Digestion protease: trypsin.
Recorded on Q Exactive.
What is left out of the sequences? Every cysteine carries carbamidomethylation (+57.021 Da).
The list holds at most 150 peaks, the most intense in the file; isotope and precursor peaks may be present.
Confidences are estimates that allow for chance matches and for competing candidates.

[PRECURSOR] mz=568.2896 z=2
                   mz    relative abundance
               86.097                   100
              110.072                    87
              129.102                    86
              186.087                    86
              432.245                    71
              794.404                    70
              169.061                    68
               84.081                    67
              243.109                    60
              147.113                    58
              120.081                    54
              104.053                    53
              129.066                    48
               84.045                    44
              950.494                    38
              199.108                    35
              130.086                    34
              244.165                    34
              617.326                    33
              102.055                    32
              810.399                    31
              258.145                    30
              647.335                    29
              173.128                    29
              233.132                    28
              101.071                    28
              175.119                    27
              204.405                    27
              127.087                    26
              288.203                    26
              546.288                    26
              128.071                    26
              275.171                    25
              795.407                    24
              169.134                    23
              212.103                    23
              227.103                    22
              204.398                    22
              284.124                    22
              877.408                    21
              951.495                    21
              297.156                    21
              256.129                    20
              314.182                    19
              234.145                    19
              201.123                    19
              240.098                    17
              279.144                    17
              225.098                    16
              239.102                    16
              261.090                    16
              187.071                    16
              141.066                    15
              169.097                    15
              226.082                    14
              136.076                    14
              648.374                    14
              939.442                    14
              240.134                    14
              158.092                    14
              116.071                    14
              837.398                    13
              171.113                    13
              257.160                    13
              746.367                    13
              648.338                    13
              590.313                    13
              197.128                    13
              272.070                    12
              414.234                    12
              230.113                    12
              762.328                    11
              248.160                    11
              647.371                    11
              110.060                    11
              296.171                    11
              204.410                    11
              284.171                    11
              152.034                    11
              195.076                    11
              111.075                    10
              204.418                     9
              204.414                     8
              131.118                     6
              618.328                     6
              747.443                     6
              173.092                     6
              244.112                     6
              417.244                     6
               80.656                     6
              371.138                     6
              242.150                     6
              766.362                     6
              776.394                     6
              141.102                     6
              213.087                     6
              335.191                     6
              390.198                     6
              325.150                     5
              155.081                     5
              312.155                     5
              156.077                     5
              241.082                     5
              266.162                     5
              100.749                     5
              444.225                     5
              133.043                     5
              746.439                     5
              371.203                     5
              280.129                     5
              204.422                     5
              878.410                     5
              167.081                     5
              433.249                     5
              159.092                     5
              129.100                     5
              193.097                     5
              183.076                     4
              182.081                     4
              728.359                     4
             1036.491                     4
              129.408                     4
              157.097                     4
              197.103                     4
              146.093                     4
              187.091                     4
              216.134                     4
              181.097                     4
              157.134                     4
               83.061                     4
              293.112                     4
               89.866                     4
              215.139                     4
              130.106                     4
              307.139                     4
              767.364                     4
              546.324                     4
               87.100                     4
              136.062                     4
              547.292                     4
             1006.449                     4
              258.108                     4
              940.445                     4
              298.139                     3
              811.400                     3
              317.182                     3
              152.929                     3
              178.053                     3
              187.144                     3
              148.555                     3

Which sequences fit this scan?
GQGVFTNPTSK (99%)

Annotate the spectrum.
84.05 [immonium Q-NH3], 84.08 [immonium K-NH3], 101.07 [immonium Q], 120.08 [immonium F], 129.10 [y1-H2O], 130.09 [y1-NH3], 130.11 [y1-H2O 13C], 147.11 [y1], 158.09 [a2], 169.06 [b2-NH3], 186.09 [b2], 187.09 [b2 13C], 216.13 [y2-H2O], 225.10 [b3-H2O], 226.08 [b3-NH3], 234.15 [y2], 243.11 [b3], 244.11 [b3 13C], 317.18 [y3-H2O], 325.15 [b4-NH3], 335.19 [y3], 414.23 [y4-H2O], 432.25 [y4], 433.25 [y4 13C], 546.29 [y5], 547.29 [y5 13C], 647.34 [y6], 648.34 [y6 13C], 776.39 [y7-H2O], 794.40 [y7], 795.41 [y7 13C], 950.49 [y9], 951.50 [y9 13C]

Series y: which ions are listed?
y1, y2, y3, y4, y5, y6, y7 and y9.

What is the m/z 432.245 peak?
mz=432.245; ion=y4; description=the last 4 residues (PTSK), charge 1+